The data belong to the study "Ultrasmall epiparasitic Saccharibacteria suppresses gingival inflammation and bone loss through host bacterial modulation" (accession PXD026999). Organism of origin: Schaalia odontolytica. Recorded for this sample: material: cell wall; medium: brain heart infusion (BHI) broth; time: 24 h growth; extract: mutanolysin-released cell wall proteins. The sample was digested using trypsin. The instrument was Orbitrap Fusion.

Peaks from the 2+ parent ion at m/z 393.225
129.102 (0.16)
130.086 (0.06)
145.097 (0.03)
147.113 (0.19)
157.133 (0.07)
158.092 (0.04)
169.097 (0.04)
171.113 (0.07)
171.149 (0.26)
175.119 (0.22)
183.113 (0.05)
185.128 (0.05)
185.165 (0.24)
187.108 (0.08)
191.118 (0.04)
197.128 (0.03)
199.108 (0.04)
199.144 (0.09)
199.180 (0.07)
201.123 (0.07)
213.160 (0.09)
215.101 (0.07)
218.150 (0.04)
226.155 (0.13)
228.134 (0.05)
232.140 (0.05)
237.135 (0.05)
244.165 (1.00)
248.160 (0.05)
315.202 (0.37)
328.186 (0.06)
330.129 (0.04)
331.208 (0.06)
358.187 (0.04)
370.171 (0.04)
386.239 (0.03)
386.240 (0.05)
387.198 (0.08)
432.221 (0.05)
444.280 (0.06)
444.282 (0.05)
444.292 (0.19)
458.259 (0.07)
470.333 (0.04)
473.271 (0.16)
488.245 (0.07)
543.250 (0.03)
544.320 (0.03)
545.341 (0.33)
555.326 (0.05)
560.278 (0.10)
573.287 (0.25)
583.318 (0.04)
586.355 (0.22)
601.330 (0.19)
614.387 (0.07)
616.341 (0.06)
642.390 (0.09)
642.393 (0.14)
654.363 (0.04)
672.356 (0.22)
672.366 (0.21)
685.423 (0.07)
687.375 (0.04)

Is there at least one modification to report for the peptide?
No, nothing to report.

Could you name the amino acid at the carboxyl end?
The residue is lysine (K).

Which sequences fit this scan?
IVDVDPK 0.98

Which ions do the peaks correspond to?
244.165 y2; 573.287 y5; 185.165 a2; 672.356 y6; 147.113 y1; 129.102 y1-H2O; 226.155 y2-H2O; 213.160 b2; 458.259 y4; 328.186 b3; 130.086 y1-NH3; 330.129 int(DVD)

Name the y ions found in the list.
y1, y2, y4, y5 and y6.